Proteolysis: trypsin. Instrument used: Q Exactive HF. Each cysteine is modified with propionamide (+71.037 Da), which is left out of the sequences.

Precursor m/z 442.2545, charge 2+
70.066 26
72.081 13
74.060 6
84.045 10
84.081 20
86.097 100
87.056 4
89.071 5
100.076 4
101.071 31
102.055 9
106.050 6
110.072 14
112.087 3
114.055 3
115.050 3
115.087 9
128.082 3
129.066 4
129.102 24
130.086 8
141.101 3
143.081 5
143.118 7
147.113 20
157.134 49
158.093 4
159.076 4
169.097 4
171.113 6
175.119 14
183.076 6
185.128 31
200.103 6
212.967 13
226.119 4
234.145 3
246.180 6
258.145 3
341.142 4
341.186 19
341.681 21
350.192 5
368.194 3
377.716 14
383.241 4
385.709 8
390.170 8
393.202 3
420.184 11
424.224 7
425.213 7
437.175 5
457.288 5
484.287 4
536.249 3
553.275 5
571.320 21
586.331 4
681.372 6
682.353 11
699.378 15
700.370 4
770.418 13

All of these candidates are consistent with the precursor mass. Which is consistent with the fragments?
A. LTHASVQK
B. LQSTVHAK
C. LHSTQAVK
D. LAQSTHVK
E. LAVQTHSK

D fits best.

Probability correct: 99%
Peak annotations: y1+ at 147.113; y2+ at 246.180; y3+ at 383.241; y4+ at 484.287; y5+ at 571.320; y6+ at 699.378; y6++ at 350.192; y7+ at 770.418; y7++ at 385.709; b2+ at 185.128; y1-H2O+ at 129.102; y1-NH3+ at 130.086; y6-H2O+ at 681.372; y6-NH3+ at 682.353; y6-H2O++ at 341.186; y6-NH3++ at 341.681; a2+ at 157.134; int(AQ) at 200.103; int(STHV) at 425.213; immonium V at 72.081; immonium T at 74.060; immonium Q-NH3 at 84.045; immonium K-NH3 at 84.081; immonium L/I at 86.097; immonium Q at 101.071; immonium H at 110.072